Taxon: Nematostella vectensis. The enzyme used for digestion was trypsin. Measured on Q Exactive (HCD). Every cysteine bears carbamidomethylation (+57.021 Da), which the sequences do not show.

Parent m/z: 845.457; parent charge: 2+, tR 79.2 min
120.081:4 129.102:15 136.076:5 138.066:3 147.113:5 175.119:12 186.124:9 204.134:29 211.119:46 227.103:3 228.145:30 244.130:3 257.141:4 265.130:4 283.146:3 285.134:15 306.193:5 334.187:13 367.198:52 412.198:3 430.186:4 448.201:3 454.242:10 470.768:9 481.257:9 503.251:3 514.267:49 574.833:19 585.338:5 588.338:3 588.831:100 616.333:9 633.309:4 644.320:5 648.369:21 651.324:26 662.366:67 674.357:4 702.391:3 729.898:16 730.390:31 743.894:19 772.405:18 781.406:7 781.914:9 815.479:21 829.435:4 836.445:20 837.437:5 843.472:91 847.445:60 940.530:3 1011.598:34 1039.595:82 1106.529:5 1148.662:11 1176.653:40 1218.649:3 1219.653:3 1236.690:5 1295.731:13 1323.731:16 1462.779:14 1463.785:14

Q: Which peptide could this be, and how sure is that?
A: ARPEYLIPVHFYGK 99%

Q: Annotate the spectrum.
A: 147.11 y(1); 204.13 y(2); 367.20 y(3); 514.27 y(4); 651.32 y(5); 847.45 y(7); 1236.69 y(10); 1462.78 y(12); 228.15 b(2); 454.24 b(4); 730.39 b(6); 843.47 b(7); 940.53 b(8); 470.77 b(8)++; 1039.60 b(9); 1176.65 b(10); 588.83 b(10)++; 1323.73 b(11); 662.37 b(11)++; 743.89 b(12)++; 772.41 b(13)++; 129.10 y(1)-H2O; 186.12 y(2)-H2O; 1219.65 y(10)-NH3; 674.36 y(11)-H2O++; 211.12 b(2)-NH3; 702.39 a(6); 815.48 a(7); 1011.60 a(9); 1148.66 a(10); 1295.73 a(11); 227.10 PE internal; 257.14 HF-CO internal; 285.13 HF internal; 334.19 PVH internal; 448.20 HFY internal; 481.26 PVHF internal; 503.25 PEYL internal; 616.33 PEYLI internal; 644.32 PVHFY internal; 120.08 imm(F); 136.08 imm(Y); 1463.79 y(12) iso1

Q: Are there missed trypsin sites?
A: Count: 0.

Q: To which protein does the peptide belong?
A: Alpha-1,4 glucan phosphorylase (NEMVEDRAFT_v1g246875, A7SR65), residues 195 to 208.

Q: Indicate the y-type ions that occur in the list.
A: y1, y2, y3, y4, y5, y7, y10 and y12.

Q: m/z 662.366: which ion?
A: m/z 662.366, ion b(11)++, the first 11 residues (ARPEYLIPVHF), charge 2+.